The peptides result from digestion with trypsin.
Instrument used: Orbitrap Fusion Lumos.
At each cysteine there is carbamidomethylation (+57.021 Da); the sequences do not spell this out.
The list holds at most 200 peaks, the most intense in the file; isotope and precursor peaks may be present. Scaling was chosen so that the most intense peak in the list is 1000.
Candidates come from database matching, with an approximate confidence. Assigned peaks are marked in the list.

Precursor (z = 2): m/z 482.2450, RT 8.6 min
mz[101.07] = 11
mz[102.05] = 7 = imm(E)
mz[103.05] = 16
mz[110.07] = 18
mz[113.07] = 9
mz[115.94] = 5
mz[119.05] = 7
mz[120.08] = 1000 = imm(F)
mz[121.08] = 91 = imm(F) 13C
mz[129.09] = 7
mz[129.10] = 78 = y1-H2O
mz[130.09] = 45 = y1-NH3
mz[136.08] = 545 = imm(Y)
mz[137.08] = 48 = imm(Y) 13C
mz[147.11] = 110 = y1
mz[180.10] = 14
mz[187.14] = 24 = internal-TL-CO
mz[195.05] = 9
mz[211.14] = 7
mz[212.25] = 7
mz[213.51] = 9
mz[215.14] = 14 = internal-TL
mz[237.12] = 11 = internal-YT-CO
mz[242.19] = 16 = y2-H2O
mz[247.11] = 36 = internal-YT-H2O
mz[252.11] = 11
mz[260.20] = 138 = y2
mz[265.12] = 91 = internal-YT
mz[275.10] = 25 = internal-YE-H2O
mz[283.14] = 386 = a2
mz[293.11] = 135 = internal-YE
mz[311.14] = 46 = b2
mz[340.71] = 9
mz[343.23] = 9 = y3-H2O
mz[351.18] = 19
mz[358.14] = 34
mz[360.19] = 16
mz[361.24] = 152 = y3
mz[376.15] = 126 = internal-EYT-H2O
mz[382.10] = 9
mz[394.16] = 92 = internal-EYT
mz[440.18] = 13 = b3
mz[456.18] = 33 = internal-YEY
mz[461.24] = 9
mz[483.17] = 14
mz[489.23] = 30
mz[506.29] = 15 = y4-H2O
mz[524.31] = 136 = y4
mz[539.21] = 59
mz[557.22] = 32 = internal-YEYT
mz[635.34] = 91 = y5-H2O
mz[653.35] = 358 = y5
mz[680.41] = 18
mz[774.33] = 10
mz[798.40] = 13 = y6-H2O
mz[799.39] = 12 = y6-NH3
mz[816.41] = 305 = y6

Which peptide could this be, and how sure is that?
FYEYTLK
Confidence in the match: high, 99%
Other possibilities: none in contention

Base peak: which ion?
For m/z 120.08, the assignment is imm(F): the immonium ion of phenylalanine.

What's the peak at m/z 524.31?
The peak at m/z 524.31 is the ion y4, which here means the last 4 residues (YTLK), charge 1+.